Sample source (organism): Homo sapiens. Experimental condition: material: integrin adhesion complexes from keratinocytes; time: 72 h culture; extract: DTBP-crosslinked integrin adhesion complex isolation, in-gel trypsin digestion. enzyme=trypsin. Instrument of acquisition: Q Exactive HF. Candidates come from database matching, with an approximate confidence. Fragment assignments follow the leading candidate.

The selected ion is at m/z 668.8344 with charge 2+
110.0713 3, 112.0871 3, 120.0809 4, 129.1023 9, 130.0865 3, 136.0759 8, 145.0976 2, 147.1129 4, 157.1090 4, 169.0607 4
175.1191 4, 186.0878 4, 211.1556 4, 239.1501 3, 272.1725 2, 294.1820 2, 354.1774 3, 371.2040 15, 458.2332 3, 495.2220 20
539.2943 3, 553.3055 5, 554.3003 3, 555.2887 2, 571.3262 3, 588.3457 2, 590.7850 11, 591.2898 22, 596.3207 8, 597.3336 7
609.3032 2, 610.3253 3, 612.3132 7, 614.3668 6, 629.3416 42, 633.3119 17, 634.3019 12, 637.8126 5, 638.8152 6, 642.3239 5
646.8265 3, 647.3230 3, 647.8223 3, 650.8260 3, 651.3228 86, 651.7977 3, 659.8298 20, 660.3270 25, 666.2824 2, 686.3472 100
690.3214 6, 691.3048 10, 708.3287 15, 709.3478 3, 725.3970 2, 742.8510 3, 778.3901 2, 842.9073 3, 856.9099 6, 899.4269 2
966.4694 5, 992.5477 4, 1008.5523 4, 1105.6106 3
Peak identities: 629.3416 = y5; 660.3270 = p-NH3++; 659.8298 = p-H2O++; 708.3287 = b6; 371.2040 = b3; 590.7850 = y10++; 691.3048 = b6-NH3; 136.0759 = imm Y; 612.3132 = y5-NH3; 690.3214 = b6-H2O; 553.3055 = b5-H2O; 966.4694 = y8; 175.1191 = y1; 157.1090 = y1-H2O; 112.0871 = imm R-NH3; 354.1774 = b3-NH3; 571.3262 = b5; 239.1501 = b2-NH3; 272.1725 = y2
Hits:
1) RVDTVDPPYPR + a sodium ion in place of a proton (+21.982 Da) (site open) (90%)
Protein's organism: Homo sapiens | Measured neutral mass: 1335.654 Da